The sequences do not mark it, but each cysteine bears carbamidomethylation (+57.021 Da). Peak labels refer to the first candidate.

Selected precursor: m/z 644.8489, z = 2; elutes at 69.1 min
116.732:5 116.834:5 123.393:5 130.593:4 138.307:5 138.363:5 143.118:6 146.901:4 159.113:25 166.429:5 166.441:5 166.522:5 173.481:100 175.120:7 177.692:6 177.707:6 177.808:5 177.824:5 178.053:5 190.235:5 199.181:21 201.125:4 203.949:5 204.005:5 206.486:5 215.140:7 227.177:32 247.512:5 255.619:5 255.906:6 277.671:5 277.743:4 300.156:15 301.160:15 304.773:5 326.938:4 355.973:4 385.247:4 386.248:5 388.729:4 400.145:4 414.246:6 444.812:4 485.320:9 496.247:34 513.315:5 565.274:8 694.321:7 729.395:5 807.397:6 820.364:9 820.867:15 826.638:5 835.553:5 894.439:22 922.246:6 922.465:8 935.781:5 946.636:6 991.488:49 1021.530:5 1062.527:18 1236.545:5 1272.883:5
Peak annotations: y1 175.120; y4 565.274; y5 694.321; y6 807.397; y7 894.439; y8 991.488; y8++ 496.247; y9 1062.527; b2 227.177; a2 199.181
Best hit: LLAPSLENEFR
Chance of being right: 0.99
Formula: C58H93N15O18
Monoisotopic mass: 1287.6823 Da
Precursor error: +0.7 ppm
Intensity explained: 32%
Bond coverage: 7 of 10
Organism: Nitratidesulfovibrio vulgaris
Residues the ladder does not order: N8-F10

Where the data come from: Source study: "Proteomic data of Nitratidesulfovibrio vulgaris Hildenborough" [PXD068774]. The specimen is from Nitratidesulfovibrio vulgaris str. Hildenborough. Experimental condition: strain: Hildenborough DSM 644; material: whole cell pellet; treatment: no sulfamethoxazole; dose: 0 µM; medium: hydrogen, acetate, sulfate; time: day 31, late stationary phase; extract: tryptic digest of crude extract. For digestion, trypsin was used. Mass spectrometer Orbitrap Fusion, fragmentation HCD.